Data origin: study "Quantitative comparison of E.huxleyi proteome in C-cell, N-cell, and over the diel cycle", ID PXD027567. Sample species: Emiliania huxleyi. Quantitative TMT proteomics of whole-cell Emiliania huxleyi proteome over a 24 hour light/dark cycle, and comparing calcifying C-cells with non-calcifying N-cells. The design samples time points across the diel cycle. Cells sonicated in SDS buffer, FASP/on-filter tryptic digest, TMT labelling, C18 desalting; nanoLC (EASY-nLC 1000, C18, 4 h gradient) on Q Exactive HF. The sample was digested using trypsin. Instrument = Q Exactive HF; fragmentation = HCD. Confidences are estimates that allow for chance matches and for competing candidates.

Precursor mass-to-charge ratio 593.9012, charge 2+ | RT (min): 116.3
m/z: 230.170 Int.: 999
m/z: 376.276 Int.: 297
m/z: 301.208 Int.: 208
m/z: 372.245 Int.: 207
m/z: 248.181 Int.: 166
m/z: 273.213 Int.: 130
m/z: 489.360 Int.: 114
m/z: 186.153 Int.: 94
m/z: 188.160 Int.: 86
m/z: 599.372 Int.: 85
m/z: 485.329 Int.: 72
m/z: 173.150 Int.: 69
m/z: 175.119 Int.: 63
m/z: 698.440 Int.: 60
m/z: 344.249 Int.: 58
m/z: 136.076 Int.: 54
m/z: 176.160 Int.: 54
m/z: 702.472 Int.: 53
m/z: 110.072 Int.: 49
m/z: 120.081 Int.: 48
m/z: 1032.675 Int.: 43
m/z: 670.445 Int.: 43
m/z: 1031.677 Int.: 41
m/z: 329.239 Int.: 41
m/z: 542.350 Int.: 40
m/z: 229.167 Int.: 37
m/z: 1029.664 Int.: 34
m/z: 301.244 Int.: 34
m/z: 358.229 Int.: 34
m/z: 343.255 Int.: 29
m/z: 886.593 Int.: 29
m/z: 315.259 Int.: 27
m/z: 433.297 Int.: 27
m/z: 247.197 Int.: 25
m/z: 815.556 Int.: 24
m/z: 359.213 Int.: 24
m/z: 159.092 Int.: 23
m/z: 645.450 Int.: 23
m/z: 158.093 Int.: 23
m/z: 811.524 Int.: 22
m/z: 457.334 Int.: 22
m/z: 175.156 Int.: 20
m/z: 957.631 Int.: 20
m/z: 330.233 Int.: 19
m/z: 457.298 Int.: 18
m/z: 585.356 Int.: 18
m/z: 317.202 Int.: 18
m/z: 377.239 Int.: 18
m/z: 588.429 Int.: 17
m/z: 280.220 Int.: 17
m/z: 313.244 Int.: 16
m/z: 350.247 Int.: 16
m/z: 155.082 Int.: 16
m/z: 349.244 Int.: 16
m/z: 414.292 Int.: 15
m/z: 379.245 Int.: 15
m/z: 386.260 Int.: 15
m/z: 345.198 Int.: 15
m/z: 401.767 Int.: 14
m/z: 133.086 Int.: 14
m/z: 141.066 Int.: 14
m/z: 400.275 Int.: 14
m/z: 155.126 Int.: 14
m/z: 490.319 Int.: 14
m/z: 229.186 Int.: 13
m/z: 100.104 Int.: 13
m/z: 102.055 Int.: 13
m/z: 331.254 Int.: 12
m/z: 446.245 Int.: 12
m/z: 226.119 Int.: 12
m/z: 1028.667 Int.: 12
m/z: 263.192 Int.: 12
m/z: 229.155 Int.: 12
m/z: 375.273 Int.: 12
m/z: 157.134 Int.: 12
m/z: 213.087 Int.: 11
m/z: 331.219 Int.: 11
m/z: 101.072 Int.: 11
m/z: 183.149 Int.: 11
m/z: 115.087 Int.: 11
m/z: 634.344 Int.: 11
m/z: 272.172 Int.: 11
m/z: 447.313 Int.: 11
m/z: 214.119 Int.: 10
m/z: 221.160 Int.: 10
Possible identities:
#1 [+229.1629]-AALGGVLK[+229.1629] | secure
Chemical formula: C49[13C]8H101N11[15N]2O13; Theoretical neutral mass: 1185.7851 Da; Precursor error: +2.3 ppm; Intensity explained: 59%; Bond coverage: 7 of 7; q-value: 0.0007; Taxon: Emiliania huxleyi; Stretches of unproven order: none
Peak annotations: 230.170 tag ion; 376.276 y1; 301.208 b1; 372.245 b2; 273.213 a1; 489.360 y2; 599.372 b5; 485.329 b3; 698.440 b6; 344.249 a2; 702.472 y5; 670.445 a6; 542.350 b4; 886.593 y7; 815.556 y6; 645.450 y4; 811.524 b7; 457.334 a3; 588.429 y3; 214.119 internal GGV